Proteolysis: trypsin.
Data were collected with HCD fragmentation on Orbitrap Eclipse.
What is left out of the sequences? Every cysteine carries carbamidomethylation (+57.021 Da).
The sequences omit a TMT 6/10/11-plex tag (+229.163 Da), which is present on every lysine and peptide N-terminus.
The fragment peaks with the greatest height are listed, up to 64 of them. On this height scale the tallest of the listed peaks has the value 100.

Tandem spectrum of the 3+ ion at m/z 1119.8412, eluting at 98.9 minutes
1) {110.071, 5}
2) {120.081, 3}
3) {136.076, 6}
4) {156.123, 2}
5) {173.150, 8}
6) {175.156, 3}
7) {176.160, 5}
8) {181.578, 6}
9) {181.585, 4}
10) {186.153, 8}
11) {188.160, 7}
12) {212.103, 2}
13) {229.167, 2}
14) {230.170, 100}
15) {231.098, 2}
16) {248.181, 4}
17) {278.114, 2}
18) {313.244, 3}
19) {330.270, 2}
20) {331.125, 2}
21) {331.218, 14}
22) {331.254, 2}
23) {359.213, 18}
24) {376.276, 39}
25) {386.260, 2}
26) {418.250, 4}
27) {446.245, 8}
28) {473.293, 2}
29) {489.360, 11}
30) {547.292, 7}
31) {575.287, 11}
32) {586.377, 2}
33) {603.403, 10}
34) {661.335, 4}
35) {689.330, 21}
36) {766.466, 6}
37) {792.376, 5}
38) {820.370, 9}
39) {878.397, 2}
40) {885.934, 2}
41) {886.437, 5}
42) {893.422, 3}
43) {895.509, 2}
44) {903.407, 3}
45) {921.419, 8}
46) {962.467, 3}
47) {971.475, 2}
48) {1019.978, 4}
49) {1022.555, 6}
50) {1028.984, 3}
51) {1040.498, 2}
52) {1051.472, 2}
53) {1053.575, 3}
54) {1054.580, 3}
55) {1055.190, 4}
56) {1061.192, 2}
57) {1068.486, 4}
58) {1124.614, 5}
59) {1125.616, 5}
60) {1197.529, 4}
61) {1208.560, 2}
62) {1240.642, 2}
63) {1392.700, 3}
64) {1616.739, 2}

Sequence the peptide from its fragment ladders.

The precursor has m/z 1119.8412 and charge 3+, which gives a neutral mass of 3356.502 Da.

y series, read from the C-terminus, starting from water plus a proton (19.018):
y1 376.276: +357.258 = K(+229.16)
y2 489.360: +113.084 = L/I
y3 603.403: +114.043 = N
y4 766.466: +163.063 = Y
y5 895.509: +129.043 = E
y7 1053.575: +158.066 = maybe A + S, or G + T; order not shown
y8 1124.614: +71.039 = A
Delta mass, final y ion to intact peptide (MH+): 2232.90 = a gap of unknown composition

Reading from the N-terminal end, the b series starts at a proton (1.007):
b1 359.213: +358.206 = E with the terminal +229.16
b2 446.245: +87.032 = S
b3 575.287: +129.042 = E
b4 689.330: +114.043 = N
b5 820.370: +131.040 = M
b6 921.419: +101.049 = T
b7 1068.486: +147.067 = F
b8 1197.529: +129.043 = E

From b 1197.529, y 1124.614 and the neutral mass: 1036.37 = a gap of unknown composition

That gives ESENMTFE<1036.37>A<158.066>EYNLK; these steps do not settle the rest. L stands for leucine or isoleucine, which have the same mass.

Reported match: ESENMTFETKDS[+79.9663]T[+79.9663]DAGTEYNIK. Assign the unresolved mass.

1036.37 Da is TK[+229.1629]DS[+79.9663]T[+79.9663]D, whose residues add up to 1036.372.
158.066 Da is GT, whose residues add up to 158.069.
Total: 3356.502 Da calculated, 3356.502 Da from the precursor.

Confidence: good
Other possibilities: ESENMTFET[+79.9663]KDS[+79.9663]TDAGTEYNIK - speculative
Assignments (best match): 376.276 [y_1+ +K], 489.360 [y_2+ +I], 603.403 [y_3+ +N], 766.466 [y_4+ +Y], 895.509 [y_5+ +E], 1053.575 [y_7+ +GT], 1124.614 [y_8+ +A], 359.213 [b_1+ +E], 446.245 [b_2+ +S], 575.287 [b_3+ +E], 689.330 [b_4+ +N], 820.370 [b_5+ +M], 921.419 [b_6+ +T], 1068.486 [b_7+ +F], 1197.529 [b_8+ +E], 885.934 [b_11++ +TKD], 586.377 [y_3-NH3+], 903.407 [b_6-H2O+], 331.218 [a_1+], 418.250 [a_2+], 547.292 [a_3+], 661.335 [a_4+], 792.376 [a_5+], 893.422 [a_6+], 1040.498 [a_7+], 231.098 [int. ET], 278.114 [int. YN], 331.125 [int. SEN], 473.293 [int. KD], 120.081 [F immonium], 136.076 [Y immonium], 230.170 [tag ion], 1054.580 [y_7+ M+1], 1125.616 [y_8+ M+1]